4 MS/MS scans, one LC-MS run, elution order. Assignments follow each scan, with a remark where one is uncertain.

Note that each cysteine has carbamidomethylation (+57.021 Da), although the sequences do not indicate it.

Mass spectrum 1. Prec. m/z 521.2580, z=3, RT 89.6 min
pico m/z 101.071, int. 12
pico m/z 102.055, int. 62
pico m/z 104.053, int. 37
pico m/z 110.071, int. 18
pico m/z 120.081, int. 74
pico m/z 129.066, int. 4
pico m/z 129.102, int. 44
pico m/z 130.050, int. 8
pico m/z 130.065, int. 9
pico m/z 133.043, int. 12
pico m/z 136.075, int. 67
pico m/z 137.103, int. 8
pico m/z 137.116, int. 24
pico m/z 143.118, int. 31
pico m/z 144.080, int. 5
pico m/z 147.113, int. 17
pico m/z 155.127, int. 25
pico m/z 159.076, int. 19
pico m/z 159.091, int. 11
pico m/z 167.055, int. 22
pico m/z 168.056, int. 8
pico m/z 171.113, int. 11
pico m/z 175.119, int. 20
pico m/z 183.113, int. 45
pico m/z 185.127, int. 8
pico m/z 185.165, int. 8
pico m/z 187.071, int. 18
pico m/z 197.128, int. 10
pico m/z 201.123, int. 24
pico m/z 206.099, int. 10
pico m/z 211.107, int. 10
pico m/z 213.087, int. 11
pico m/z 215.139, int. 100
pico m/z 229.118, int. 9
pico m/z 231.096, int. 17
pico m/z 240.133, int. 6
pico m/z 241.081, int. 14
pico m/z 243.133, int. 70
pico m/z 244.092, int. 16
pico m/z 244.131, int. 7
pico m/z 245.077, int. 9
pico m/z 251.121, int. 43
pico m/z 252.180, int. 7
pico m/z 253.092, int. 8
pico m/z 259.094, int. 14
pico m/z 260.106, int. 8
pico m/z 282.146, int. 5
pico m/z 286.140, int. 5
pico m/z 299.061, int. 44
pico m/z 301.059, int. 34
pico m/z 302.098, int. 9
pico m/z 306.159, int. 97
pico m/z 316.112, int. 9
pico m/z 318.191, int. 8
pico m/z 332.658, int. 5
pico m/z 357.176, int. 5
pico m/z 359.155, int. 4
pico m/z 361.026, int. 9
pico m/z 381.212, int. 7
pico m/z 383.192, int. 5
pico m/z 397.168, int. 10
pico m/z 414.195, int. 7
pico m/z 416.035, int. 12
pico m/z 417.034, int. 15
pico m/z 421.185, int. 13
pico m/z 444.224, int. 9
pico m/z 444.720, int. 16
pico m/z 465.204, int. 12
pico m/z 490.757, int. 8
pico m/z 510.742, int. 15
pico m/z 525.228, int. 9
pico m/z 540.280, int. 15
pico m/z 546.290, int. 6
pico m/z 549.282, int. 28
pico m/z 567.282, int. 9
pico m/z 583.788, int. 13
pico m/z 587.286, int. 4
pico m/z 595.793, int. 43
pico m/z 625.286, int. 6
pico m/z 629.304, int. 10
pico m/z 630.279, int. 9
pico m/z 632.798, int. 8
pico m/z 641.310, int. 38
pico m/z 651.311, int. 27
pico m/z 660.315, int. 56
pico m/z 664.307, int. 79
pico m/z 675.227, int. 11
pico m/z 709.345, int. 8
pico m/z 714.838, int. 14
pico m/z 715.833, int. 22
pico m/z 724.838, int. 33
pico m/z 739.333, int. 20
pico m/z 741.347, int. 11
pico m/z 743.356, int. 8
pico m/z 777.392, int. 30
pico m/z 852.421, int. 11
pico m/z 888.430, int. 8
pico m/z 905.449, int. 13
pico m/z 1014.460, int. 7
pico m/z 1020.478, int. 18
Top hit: IEEGLDQIN(deam)KDMR (0.99)
PTMs: deamidation on N9; Share of listed intensity explained: 44%
Matched peaks:
- immonium Q, 101.071
- immonium E, 102.055
- immonium M, 104.053
- y1, 175.119
- a2, 215.139
- b2, 243.133
- GLD internal, 286.140
- y2, 306.159
- EEG internal, 316.112
- y5 2+, 332.658
- LDQ internal, 357.176
- N(deam)KD internal, 359.155
- GLDQ internal, 414.195
- y3, 421.185
- y7-H2O 2+, 444.224
- y7-NH3 2+, 444.720
- y8 2+, 510.742
- y4, 549.282
- y9 2+, 567.282
- y10-NH3 2+, 587.286
- y10 2+, 595.793
- y11-H2O 2+, 651.311
- y11 2+, 660.315
- y5, 664.307
- y12-H2O 2+, 715.833
- y12 2+, 724.838
- y6, 777.392
- y7-NH3, 888.430
- y7, 905.449
- y8, 1020.478

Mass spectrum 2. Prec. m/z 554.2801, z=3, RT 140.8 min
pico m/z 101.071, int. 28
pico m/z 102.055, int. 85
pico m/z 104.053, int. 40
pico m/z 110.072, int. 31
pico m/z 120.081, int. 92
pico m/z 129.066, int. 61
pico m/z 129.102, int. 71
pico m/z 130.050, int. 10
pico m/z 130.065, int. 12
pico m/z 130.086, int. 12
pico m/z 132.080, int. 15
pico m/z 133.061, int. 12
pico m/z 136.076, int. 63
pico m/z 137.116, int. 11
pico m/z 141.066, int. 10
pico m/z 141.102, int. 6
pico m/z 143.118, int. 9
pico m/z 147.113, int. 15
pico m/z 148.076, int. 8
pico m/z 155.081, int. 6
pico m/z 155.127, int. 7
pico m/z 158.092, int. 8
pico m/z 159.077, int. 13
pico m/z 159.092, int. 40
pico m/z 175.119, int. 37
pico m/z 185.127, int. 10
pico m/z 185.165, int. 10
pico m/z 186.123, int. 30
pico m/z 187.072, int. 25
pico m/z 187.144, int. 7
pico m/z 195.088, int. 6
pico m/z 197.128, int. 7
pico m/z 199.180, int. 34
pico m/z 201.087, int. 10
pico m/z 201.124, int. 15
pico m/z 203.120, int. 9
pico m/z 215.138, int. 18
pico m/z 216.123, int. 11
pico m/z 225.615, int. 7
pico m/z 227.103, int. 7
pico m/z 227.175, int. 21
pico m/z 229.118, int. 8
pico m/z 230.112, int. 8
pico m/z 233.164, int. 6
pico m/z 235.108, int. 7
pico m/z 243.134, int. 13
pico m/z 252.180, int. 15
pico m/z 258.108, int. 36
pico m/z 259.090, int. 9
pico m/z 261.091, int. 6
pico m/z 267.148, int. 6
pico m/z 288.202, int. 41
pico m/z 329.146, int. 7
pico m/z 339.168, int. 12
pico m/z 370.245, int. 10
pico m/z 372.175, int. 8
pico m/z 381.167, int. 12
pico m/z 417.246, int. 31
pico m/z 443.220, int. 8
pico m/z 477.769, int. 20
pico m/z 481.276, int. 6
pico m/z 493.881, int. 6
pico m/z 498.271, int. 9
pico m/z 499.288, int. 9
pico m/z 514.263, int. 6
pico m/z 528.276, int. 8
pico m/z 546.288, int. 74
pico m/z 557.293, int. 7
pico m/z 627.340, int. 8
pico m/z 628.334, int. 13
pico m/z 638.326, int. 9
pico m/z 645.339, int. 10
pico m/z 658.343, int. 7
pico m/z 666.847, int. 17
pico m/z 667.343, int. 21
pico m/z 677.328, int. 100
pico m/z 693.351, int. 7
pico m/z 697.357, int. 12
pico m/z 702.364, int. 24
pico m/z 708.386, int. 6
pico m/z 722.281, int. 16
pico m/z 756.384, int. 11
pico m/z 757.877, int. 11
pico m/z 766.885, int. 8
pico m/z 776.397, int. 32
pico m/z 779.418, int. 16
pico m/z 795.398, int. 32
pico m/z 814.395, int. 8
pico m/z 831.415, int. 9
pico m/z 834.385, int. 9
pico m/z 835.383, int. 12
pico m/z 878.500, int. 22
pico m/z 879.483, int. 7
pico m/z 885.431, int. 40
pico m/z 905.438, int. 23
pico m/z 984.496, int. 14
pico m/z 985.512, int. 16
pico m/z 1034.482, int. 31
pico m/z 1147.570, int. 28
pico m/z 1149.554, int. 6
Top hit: AGEAGKLEEVMQ(deam)ELR (0.99)
PTMs: deamidation on Q12; Share of listed intensity explained: 56%
Matched peaks:
- a2, 101.071
- immonium E, 102.055
- immonium M, 104.053
- b2, 129.066
- y1-NH3, 158.092
- GE-CO internal, 159.077
- y1, 175.119
- GK internal, 186.123
- GE internal, 187.072
- EA internal, 201.087
- EV-CO internal, 201.124
- LE-CO internal, 215.138
- EV internal, 229.118
- a3, 230.112
- LE internal, 243.134
- b3, 258.108
- EE internal, 259.090
- MQ(deam) internal, 261.091
- y2, 288.202
- b4, 329.146
- y5 2+, 339.168
- AGKL internal, 370.245
- LEE internal, 372.175
- y3, 417.246
- b9 2+, 443.220
- b6, 514.263
- y4-H2O, 528.276
- y4, 546.288
- b7, 627.340
- y11 2+, 666.847
- y11 2+ iso1, 667.343
- y5, 677.328
- y12 2+, 702.364
- b8, 756.384
- y13-H2O 2+, 757.877
- y13 2+, 766.885
- y6, 776.397
- y14 2+, 795.398
- b9, 885.431
- y7, 905.438
- b10, 984.496
- y8, 1034.482
- y9, 1147.570

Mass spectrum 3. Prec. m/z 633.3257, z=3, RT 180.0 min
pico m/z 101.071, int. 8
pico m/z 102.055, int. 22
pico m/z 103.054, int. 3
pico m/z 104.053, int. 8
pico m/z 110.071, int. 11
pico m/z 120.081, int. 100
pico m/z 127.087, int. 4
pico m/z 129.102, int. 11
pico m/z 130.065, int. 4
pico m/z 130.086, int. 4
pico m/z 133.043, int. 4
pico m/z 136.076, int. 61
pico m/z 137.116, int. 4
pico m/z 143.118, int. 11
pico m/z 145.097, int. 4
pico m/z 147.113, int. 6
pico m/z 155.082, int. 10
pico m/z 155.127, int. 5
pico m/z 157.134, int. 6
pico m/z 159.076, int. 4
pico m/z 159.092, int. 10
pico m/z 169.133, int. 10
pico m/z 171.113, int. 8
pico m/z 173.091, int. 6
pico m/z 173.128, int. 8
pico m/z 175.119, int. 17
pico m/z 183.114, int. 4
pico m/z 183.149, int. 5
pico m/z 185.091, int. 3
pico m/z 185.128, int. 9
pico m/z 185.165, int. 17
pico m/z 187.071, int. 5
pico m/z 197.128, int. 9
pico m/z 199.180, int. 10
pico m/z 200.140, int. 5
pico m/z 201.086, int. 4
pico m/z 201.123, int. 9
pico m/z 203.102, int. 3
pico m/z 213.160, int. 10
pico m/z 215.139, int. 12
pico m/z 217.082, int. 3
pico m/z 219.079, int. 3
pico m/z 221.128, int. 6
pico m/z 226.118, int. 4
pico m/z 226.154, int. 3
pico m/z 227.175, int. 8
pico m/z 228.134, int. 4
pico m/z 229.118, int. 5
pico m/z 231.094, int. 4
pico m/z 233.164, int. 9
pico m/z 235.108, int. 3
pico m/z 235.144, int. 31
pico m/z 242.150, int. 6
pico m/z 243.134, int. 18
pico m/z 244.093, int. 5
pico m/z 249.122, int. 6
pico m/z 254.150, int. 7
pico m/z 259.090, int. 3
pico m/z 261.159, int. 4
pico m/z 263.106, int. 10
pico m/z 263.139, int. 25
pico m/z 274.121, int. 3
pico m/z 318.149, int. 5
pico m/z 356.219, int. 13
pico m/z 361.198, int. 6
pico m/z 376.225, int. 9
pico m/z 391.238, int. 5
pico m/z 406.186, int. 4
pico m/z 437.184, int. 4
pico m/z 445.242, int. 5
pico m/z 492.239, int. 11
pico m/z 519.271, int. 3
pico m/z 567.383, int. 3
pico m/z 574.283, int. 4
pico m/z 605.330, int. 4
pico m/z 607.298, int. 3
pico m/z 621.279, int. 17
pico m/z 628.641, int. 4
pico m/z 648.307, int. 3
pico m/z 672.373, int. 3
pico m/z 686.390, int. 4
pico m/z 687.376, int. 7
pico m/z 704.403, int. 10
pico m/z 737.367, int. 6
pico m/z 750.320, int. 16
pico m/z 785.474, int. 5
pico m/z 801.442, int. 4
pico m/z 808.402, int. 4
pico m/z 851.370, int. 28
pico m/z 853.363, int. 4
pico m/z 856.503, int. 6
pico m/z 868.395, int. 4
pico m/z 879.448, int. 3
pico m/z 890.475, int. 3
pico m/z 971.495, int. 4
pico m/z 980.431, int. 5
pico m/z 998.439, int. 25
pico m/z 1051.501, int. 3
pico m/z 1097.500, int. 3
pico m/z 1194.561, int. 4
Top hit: YVLVTAGPVFTEEMWR (0.99)
PTMs: none; Share of listed intensity explained: 62%
Matched peaks:
- immonium E, 102.055
- immonium M, 104.053
- immonium F, 120.081
- GP-CO internal, 127.087
- immonium Y, 136.076
- TA-CO internal, 145.097
- GP internal, 155.082
- immonium W, 159.092
- PV-CO internal, 169.133
- TA internal, 173.091
- VT-CO internal, 173.128
- y1, 175.119
- VT-H2O internal, 183.114
- VL-CO internal, 185.165
- PV internal, 197.128
- VT internal, 201.123
- VL internal, 213.160
- FT-CO internal, 221.128
- AGP internal, 226.118
- a2, 235.144
- FT internal, 249.122
- GPV internal, 254.150
- EE internal, 259.090
- b2, 263.139
- y2, 361.198
- b3, 376.225
- PVFT internal, 445.242
- y3, 492.239
- PVFTE internal, 574.283
- y4, 621.279
- b7-H2O, 686.390
- b7, 704.403
- y5, 750.320
- b8, 801.442
- y6, 851.370
- y7-H2O, 980.431
- y7, 998.439
- y8, 1097.500
- y9, 1194.561

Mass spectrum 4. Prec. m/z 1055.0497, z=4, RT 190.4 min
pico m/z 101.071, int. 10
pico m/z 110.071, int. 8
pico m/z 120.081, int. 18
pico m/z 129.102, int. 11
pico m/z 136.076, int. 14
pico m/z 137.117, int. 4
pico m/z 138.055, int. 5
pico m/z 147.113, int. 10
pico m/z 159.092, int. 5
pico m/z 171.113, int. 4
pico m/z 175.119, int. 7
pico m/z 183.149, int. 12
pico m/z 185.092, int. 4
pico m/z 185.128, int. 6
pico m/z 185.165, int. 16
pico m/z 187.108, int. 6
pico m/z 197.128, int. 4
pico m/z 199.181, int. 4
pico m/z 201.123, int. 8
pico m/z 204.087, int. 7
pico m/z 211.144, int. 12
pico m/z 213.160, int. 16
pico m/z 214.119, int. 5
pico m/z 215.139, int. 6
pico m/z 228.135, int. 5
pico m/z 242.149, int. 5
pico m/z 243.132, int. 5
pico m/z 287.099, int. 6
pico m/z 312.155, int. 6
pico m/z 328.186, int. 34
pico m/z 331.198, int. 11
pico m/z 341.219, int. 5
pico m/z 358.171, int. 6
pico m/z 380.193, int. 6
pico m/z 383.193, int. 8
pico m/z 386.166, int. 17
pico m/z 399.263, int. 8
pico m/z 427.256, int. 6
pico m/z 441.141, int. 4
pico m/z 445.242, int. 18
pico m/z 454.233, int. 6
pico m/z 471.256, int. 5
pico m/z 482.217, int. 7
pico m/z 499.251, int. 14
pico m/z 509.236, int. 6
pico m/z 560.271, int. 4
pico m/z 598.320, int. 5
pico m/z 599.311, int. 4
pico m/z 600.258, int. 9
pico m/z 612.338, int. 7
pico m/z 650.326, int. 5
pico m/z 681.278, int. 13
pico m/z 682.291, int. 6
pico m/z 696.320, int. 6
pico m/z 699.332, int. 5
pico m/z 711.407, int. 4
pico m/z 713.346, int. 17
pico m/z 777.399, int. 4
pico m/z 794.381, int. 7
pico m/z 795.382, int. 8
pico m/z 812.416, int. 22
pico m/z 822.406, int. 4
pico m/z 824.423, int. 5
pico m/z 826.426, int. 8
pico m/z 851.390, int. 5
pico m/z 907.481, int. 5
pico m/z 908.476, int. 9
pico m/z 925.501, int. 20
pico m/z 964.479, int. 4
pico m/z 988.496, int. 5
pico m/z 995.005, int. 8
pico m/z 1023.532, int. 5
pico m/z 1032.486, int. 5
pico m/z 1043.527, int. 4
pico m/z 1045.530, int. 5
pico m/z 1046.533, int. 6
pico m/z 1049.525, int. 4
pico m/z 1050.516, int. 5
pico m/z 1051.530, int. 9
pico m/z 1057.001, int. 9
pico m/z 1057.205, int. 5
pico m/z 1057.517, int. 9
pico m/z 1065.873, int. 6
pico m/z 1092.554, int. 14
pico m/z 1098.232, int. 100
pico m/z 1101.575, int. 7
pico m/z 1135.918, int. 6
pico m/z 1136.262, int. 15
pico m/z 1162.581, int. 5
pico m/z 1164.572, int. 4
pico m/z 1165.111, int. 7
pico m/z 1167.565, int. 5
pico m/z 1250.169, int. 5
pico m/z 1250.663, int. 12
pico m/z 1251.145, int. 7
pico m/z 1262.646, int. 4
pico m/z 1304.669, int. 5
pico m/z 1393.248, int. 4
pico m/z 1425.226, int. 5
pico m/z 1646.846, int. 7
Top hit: IVDVN(deam)GNVLPPGQEGDIGIQVLPNRPFGLFTHYVDNPSK (0.75); IVDVNGN(deam)VLPPGQEGDIGIQVLPNRPFGLFTHYVDNPSK (0.15)
Matched peaks under the best match:
- immonium Q, 101.071
- immonium H, 110.071
- immonium F, 120.081
- y1-H2O, 129.102
- immonium Y, 136.076
- y1, 147.113
- IG internal, 171.113
- LP-CO internal, 183.149
- PS internal, 185.092
- a2, 185.165
- LP internal, 211.144
- b2, 213.160
- y4-H2O 2+, 214.119
- QV internal, 228.135
- IQ internal, 242.149
- N(deam)GN internal, 287.099
- b3, 328.186
- y3, 331.198
- IQV internal, 341.219
- PPGQ internal, 380.193
- VN(deam)GN internal, 386.166
- a4, 399.263
- b4, 427.256
- y4, 445.242
- PPGQE internal, 509.236
- y5, 560.271
- b6, 599.311
- b7-NH3, 696.320
- b7, 713.346
- b8-NH3, 795.382
- b8, 812.416
- y7, 822.406
- b9-H2O, 907.481
- b9-NH3, 908.476
- b9, 925.501
- y17 2+, 995.005
- y29 3+, 1065.873
- y30 3+, 1098.232
- y31 3+, 1135.918
- y31 3+ iso1, 1136.262
- y20 2+, 1165.111
- y22 2+, 1250.169
- y22 2+ iso1, 1250.663
- y30 2+, 1646.846

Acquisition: This sample is of Homo sapiens origin. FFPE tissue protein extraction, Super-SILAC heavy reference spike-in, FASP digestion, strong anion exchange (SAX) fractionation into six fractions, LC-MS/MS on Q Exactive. For digestion, trypsin was used. The fragments were produced by HCD.